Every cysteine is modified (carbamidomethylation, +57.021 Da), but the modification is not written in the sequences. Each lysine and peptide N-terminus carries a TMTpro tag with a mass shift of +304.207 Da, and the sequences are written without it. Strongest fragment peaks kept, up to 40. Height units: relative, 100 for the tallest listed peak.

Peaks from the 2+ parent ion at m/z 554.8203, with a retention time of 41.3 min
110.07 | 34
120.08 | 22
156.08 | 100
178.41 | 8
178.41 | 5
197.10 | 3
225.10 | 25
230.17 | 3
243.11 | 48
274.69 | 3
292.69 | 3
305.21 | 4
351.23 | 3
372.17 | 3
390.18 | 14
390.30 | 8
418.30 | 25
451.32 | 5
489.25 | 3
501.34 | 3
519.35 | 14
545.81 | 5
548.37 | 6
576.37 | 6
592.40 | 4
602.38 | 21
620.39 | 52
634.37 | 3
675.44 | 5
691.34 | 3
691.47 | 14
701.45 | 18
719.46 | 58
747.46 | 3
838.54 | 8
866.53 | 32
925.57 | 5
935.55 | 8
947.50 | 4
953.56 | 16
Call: ITTVFSH
Assignment confidence: 0.99
PTMs: only the fixed ones; Monoisotopic mass: 1107.6249 Da; Precursor mass error: +1.0 ppm; Explained intensity: 90%; Bonds covered: 6 of 6; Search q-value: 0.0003; Observed mass: 1107.626 Da; Termini: one end was not made by the enzyme
Labelled peaks: y1+ (156.08), y2+ (243.11), y3+ (390.18), y4+ (489.25), y6+ (691.34), b1+ (418.30), b2+ (519.35), b3+ (620.39), b4+ (719.46), b5+ (866.53), b6+ (953.56), y2-H2O+ (225.10), y3-H2O+ (372.17), b2-H2O+ (501.34), b3-H2O+ (602.38), b4-H2O+ (701.45), b6-H2O+ (935.55), a1+ (390.30), a3+ (592.40), a4+ (691.47), a5+ (838.54), a6+ (925.57), parent-H2O++ (545.81), immonium H (110.07), immonium F (120.08), cleaved tag (305.21)

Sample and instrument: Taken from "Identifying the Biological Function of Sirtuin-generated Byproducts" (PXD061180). Taxon: Homo sapiens. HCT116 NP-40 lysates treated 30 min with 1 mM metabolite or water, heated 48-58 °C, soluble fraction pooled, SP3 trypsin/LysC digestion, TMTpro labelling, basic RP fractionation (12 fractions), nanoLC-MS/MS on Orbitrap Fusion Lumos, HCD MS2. Peptides were produced with trypsin as the protease. Run on Orbitrap Fusion Lumos, fragmented with HCD.